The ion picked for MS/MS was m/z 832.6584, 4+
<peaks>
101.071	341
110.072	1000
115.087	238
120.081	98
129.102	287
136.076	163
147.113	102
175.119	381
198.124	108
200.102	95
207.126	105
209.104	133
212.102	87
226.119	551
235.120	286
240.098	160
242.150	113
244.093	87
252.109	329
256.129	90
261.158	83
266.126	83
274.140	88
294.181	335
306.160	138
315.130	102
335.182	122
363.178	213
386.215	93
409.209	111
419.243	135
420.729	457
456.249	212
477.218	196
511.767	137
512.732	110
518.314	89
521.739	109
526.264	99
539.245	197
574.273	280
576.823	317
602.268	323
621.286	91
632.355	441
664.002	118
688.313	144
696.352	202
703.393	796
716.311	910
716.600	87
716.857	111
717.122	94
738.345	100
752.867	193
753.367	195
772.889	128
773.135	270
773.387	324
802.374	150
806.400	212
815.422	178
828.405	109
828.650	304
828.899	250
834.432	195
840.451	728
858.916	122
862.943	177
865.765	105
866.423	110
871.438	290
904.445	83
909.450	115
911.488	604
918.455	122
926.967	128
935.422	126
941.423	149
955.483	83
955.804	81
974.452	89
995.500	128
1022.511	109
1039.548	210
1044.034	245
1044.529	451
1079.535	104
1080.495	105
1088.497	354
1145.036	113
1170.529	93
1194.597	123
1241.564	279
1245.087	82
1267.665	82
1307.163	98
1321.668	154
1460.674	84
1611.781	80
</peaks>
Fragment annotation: y1 175.12; y2 306.16; y3 419.24; y4 518.31; y5 632.36; y6 703.39; y7 840.45; y7 2+ 420.73; y8 911.49; y8 2+ 456.25; y9 1039.55; y10 2+ 576.82; y11 1267.67; y14 1611.78; y14 2+ 806.40; y15 2+ 862.94; y16 2+ 926.97; y17 2+ 995.50; y17 3+ 664.00; y18 2+ 1044.03; y18 3+ 696.35; y19 2+ 1079.54; y23 3+ 871.44; y24 3+ 909.45; y27 4+ 772.89; b2 240.10; b5 602.27; b6 716.31; b8 941.42; b9 2+ 521.74; b10 1170.53; b11 1241.56; b11 2+ 621.29; b13 2+ 738.35; b14 2+ 802.37; b15 2+ 858.92; b19 2+ 1088.50; b20 2+ 1145.04; y9-NH3 1022.51; y9-NH3 2+ 511.77; y16-NH3 2+ 918.46; b9-H2O 2+ 512.73; a2 212.10; a5 574.27; a6 688.31; precursor-NH3 4+ 828.41; internal QP-CO 198.12; internal QA 200.10; internal PH-CO 207.13; internal AH 209.10; internal QP 226.12; internal PH 235.12; internal QL 242.15; internal HN 252.11; internal QH 266.13; internal PQH 363.18; internal PQHN 477.22; internal PQTQA 526.26; imm Q 101.07; imm H 110.07; y27 4+ isotope 773.14; y27 4+ 2nd isotope 773.39; precursor-NH3 4+ isotope 828.65; precursor-NH3 4+ 2nd isotope 828.90; y18 2+ isotope 1044.53
First choice: (pyro)-QQPQHNPQTQAPHQLSQEDLQAHANVIMR [near certain, 99%]
Mods: cyclisation to pyroglutamate on the N-terminus
Chemical formula: C140H219N47O46S
Protein: Protein cup (cup, Q9VMA3)
Order not fixed by the main ion series: Q1-Q2, P3-H5, P7-Q8, S16-E18

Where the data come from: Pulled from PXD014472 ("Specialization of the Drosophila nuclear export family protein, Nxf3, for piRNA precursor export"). The biological material was derived from Drosophila melanogaster. The sample: strain: w1118; material: ovary; genotype: wild type (control); time: 3-5 days old; treatment: Nxf3 immunoprecipitation; extract: anti-Nxf3 immunoprecipitate, on-bead trypsin digest. Proteins were cut into peptides with trypsin. The instrument was Q Exactive HF, and the fragmentation method was HCD.